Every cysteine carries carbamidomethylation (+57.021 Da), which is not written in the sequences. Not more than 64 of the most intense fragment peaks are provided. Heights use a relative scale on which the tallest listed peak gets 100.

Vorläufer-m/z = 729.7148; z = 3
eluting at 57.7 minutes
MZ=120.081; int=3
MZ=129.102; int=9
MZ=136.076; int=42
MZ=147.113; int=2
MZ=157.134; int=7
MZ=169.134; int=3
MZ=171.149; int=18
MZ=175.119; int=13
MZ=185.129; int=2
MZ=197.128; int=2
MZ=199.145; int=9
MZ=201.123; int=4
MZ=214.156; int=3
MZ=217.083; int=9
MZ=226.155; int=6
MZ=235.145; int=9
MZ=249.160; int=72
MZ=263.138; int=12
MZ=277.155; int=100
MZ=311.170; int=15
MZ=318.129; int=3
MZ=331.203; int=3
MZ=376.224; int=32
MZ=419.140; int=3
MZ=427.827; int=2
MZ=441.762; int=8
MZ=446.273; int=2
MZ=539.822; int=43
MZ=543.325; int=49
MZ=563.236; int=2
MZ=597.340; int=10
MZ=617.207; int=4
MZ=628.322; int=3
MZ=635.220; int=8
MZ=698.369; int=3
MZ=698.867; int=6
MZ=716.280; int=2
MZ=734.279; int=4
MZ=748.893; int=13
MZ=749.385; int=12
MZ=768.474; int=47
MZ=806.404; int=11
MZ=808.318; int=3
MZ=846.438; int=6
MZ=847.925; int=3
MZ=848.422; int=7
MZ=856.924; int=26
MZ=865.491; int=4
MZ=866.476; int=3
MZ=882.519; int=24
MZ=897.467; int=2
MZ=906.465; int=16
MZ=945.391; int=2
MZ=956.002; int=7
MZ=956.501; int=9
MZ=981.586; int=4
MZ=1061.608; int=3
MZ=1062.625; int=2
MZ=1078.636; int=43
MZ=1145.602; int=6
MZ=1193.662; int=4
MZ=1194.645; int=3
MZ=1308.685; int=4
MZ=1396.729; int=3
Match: IYVVTDTSDDPVNPKPGTLR (confidence 0.99)
PTMs: none
Monoisotopic mass: 2186.1219 Da
Mass error: +0.3 ppm
Backbone bonds with an ion: 15 of 19
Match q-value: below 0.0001
Source protein: Pectate lyase (LOC101252082, A0A3Q7GFD0)
Residues: 92-111
Order not fixed by the main ion series: I1-Y2, P14-K15, G17-L19
Matched peaks:
* 136.076 = Imm-Y
* 169.134 = internal-PV-CO
* 171.149 = internal-VV-CO
* 175.119 = y1
* 197.128 = internal-PV
* 199.145 = internal-VV
* 201.123 = internal-VT
* 217.083 = internal-TD
* 226.155 = internal-PK
* 235.145 = internal-YV-CO
* 249.160 = a2
* 263.138 = internal-YV
* 277.155 = b2
* 311.170 = internal-PVN
* 318.129 = internal-TDT
* 376.224 = b3
* 419.140 = internal-DTSD
* 441.762 = y8++
* 446.273 = y4
* 539.822 = y10++
* 543.325 = y5
* 597.340 = y11++
* 698.369 = y13++
* 748.893 = y14++
* 768.474 = y7
* 806.404 = y15++
* 847.925 = y16-H2O++
* 848.422 = y16-NH3++
* 856.924 = y16++
* 865.491 = y8-NH3
* 882.519 = y8
* 897.467 = y17-H2O++
* 906.465 = y17++
* 956.002 = y18++
* 956.501 = y18++ 13C
* 981.586 = y9
* 1061.608 = y10-NH3
* 1078.636 = y10
* 1193.662 = y11
* 1308.685 = y12

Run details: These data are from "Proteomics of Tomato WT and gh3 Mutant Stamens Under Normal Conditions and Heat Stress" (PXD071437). Sampled organism(s): Solanum lycopersicum. Experimental condition: strain: Micro-Tom; material: stamens from 10 mm floral buds. The digesting enzyme was trypsin. Spectra were acquired on Q Exactive.